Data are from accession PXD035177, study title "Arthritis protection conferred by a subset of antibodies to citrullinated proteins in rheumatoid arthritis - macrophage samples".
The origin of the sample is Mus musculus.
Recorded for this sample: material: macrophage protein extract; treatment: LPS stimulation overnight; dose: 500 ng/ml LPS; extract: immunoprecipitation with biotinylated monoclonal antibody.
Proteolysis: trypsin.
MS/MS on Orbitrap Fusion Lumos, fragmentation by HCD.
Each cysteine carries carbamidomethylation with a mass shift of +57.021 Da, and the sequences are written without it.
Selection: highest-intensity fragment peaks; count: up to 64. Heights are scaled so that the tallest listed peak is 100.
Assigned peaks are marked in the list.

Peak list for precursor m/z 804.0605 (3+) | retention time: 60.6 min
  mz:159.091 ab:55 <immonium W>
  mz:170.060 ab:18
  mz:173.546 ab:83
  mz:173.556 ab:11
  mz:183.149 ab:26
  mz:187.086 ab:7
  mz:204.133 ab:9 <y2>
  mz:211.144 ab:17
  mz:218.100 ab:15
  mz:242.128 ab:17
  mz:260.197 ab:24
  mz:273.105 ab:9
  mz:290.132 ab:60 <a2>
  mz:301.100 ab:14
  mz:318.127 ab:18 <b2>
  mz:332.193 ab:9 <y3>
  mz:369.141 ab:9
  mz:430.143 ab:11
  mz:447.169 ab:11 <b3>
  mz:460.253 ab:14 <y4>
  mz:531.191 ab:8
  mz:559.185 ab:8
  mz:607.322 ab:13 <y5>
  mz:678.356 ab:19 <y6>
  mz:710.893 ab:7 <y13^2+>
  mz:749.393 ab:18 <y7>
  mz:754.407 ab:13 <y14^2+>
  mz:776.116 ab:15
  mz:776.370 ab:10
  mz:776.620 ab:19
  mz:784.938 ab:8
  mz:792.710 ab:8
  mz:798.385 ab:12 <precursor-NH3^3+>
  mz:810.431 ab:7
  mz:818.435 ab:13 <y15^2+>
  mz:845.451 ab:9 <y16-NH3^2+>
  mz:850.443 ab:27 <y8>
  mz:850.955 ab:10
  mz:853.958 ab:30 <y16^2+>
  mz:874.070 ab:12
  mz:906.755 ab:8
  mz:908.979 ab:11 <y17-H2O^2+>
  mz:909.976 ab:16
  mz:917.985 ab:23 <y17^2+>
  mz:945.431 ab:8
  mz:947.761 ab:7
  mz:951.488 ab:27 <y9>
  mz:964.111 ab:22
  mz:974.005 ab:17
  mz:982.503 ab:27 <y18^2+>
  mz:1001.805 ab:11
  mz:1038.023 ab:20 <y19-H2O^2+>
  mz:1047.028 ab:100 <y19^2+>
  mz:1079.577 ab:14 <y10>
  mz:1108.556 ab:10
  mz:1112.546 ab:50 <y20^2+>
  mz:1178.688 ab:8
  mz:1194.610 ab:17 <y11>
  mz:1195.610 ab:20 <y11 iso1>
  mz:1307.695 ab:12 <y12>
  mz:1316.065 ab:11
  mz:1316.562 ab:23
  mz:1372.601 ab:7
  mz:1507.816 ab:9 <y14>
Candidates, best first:
#1 WMEEQAQSLIDKTTAAFQQGK	0.99
Chemical formula: C105H164N28O35S; Explained intensity: 56%; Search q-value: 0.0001; Source protein: U1 small nuclear ribonucleoprotein C (Snrpc, Q62241); Species: Mus musculus; Neutral mass: 2409.160 Da; Stretches of unproven order: G20-K21